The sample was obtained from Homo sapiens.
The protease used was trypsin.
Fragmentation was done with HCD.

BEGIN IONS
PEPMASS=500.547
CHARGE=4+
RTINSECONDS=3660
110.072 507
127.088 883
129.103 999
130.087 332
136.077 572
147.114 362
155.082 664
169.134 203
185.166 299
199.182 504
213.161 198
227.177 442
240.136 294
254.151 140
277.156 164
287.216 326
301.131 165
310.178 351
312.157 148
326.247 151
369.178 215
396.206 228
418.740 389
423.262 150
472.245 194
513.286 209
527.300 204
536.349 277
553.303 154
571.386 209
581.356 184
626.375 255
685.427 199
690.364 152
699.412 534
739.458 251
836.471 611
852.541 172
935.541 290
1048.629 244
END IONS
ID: GPVDEKVIILVHYLLYK
Chance of being right: 0.99
Other possibilities: none
PTMs: none; Calculated mass: 1998.1554 Da; Share of listed intensity explained: 82%; Protein match: Melanoma-associated antigen B10 (MAGEB10, Q96LZ2); Position in protein: 109-125; Observed mass: 1998.159 Da; Residues whose order the peaks leave open: G1-P2, E5-I8
Fragment matches: 110.072: H immonium; 127.088: a2; 129.103: y1-H2O; 130.087: y1-NH3; 136.077: Y immonium; 147.114: y1; 155.082: b2; 185.166: int. VI-CO; 199.182: int. II-CO; 213.161: int. VI; 227.177: int. II; 254.151: b3; 277.156: int. YL; 301.131: int. HY; 310.178: y2; 312.157: int. PVD; 326.247: int. VII; 369.178: b4; 418.740: y6++; 423.262: y3; 472.245: int. VDEK; 513.286: int. LVHY; 527.300: int. HYLL; 536.349: y4; 553.303: int. YLLY; 581.356: y9++; 699.412: y5; 836.471: y6; 935.541: y7; 1048.629: y8